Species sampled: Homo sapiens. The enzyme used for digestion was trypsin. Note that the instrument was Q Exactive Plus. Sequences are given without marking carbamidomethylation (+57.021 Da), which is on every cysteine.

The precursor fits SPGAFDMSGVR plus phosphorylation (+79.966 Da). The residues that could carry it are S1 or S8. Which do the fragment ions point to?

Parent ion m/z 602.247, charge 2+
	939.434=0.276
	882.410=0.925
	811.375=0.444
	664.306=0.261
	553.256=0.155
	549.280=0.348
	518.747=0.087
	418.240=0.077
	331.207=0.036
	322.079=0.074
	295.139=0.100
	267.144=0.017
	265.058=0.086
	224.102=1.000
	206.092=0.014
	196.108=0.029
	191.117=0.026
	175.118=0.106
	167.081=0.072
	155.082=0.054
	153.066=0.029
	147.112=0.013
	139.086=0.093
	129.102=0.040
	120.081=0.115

There is a fit between y5 at 549.280, y7 at 811.375 and y8 at 882.410 and S1, and none between y5 at 549.280, y7 at 811.375 and y8 at 882.410 and S8. S(+79.97)PGAFDMSGVR, modified at S1.

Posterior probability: 99%
Fragment ions: 120.08 [Imm-F]; 155.08 [internal-PG]; 167.08 [b2-H3PO4]; 175.12 [y1]; 224.10 [b3-H3PO4]; 265.06 [b2]; 295.14 [b4-H3PO4]; 322.08 [b3]; 331.21 [y3]; 418.24 [y4]; 518.75 [y10^2]; 549.28 [y5]; 553.26 [parent-H3PO4^2]; 664.31 [y6]; 811.38 [y7]; 882.41 [y8]; 939.43 [y9]